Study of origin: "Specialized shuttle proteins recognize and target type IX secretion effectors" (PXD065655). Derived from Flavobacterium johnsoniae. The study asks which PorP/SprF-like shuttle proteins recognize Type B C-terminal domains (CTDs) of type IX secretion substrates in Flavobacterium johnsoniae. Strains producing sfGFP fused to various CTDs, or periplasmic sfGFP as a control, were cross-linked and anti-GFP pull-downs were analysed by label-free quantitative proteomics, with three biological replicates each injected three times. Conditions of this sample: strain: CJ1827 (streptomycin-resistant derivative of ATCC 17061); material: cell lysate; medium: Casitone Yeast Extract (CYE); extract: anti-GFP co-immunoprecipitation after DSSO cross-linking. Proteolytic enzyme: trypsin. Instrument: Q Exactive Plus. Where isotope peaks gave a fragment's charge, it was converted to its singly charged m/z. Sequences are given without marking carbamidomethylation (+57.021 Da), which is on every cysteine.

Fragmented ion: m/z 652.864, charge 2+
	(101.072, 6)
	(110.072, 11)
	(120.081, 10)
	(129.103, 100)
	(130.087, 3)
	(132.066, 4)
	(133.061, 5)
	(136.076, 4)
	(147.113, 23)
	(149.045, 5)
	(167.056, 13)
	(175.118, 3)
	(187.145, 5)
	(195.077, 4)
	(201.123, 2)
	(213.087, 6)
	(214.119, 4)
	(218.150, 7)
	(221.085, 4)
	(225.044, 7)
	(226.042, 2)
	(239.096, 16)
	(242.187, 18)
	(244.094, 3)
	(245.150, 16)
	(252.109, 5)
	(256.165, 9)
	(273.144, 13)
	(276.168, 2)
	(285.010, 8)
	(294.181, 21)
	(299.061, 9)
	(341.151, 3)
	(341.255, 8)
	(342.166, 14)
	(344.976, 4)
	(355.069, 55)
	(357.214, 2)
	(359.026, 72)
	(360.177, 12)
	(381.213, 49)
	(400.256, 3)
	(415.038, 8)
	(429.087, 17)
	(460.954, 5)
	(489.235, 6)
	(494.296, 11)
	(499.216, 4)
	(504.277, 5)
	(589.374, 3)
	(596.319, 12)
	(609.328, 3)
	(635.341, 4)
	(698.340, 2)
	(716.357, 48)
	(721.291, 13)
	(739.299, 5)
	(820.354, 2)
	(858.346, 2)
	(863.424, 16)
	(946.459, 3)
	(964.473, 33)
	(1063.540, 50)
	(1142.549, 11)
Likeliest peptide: IKVTFPNGTEAK 99%
Chemical formula: C59H97N15O18 | Theoretical neutral mass: 1303.7136 Da | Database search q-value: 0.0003 | Observed mass: 1303.713 Da | Order not shown by the fragments: P6-E10
Labelled peaks:
120.081: imm(F)
129.103: y1-H2O
130.087: y1-NH3
147.113: y1
201.123: y2-NH3
218.150: y2
242.187: b2
341.255: b3
499.216: PNGTE internal
589.374: b5
596.319: y11^2
698.340: y7-H2O
716.357: y7
863.424: y8
946.459: y9-H2O
964.473: y9
1063.540: y10